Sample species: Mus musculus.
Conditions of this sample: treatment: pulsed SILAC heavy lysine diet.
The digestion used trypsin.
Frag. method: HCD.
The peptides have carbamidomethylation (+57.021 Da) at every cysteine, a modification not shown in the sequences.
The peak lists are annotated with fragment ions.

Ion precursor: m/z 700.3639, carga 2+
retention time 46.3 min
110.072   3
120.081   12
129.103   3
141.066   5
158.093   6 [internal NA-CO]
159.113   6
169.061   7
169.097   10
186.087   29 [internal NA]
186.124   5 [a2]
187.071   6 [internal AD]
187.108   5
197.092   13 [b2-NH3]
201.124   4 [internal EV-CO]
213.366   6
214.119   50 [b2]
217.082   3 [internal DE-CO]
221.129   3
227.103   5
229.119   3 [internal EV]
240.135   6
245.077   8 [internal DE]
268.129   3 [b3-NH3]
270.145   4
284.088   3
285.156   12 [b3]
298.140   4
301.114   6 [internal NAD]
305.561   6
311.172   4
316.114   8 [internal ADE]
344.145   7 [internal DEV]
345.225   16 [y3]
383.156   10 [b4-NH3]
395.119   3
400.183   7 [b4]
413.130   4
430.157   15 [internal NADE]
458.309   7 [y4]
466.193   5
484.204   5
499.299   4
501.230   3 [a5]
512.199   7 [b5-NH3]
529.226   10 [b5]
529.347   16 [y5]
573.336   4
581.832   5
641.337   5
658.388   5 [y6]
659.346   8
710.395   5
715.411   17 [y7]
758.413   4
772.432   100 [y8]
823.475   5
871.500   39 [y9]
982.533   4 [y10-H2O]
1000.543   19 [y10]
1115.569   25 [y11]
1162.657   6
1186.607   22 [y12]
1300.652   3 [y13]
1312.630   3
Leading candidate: VNADEVGGEALGRL - 0.99
Modifications: none; Monoisotopic mass: 1398.7103 Da; Mass error: +2.1 ppm; Share of listed intensity explained: 76%; Bond coverage: 11 of 13; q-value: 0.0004; Neutral mass: 1398.713 Da